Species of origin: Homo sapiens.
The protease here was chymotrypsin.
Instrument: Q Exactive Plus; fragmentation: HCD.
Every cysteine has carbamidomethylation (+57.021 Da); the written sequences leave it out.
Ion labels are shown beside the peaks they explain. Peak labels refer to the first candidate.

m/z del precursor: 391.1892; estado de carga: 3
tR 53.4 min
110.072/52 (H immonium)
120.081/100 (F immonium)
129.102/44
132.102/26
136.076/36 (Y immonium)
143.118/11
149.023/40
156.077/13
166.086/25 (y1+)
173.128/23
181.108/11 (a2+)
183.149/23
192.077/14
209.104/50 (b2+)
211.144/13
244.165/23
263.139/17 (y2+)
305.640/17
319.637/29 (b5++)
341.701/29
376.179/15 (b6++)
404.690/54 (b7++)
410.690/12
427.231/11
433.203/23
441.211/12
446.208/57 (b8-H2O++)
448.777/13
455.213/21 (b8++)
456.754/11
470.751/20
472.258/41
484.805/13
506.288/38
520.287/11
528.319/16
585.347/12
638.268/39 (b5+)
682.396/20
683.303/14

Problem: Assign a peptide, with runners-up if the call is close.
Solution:
- AHYEHLGTPF: 0.99

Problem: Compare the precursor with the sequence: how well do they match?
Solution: Calculated m/z: 391.1892; error: 0.0 ppm.